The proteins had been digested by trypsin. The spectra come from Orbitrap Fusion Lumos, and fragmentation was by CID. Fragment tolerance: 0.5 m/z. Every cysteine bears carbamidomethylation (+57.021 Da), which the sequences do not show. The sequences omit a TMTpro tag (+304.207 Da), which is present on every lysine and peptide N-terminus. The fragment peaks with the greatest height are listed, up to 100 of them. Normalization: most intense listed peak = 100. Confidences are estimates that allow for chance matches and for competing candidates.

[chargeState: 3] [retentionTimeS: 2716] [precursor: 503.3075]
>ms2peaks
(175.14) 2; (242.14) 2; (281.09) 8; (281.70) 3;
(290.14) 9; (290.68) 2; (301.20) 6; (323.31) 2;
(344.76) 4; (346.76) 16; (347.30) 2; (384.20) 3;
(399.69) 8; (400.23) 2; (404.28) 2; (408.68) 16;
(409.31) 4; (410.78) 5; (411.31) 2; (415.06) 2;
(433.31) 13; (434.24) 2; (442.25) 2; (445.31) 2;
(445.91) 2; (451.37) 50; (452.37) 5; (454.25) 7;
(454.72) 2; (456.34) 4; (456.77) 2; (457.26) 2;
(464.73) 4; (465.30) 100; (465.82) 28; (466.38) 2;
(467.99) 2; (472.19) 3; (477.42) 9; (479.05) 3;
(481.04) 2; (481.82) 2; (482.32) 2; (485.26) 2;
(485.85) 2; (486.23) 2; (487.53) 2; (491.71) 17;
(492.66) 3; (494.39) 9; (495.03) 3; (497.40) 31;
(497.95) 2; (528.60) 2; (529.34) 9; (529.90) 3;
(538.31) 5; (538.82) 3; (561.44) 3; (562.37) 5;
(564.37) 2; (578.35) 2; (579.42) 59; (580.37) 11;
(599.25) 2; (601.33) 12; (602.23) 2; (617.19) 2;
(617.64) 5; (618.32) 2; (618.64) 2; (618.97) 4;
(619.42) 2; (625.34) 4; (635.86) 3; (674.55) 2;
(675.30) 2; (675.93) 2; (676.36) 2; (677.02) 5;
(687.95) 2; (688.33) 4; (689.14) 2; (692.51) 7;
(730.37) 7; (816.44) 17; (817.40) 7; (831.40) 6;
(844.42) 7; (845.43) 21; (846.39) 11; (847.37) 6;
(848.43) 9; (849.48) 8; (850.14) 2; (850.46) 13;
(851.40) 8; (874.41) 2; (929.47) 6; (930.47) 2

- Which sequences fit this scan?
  {"QPASQLQK": "firm"}

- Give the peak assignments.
  290.14 y2^2
344.76 b4^2
346.76 y3^2
399.69 b5-H2O^2
408.68 b5^2
410.78 y4^2
433.31 b1
434.24 b1 iso1
451.37 y1
452.37 y1 iso1
465.30 b6^2
497.40 precursor-H2O^3
529.34 b7^2 or y7-H2O^2
538.31 y7^2
561.44 y2-H2O
562.37 y2-NH3
579.42 y2
580.37 y2 iso1
601.33 b3
602.23 b3 iso1
688.33 b4
689.14 b4 iso1
692.51 y3
816.44 b5
817.40 b5 iso1
929.47 b6
930.47 b6 iso1

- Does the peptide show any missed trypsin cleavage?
  It has none.

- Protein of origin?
  MICOS complex subunit MIC60 (IMMT, Q16891), residues 123 to 130.

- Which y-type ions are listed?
  y1, y2, y3, y4 and y7.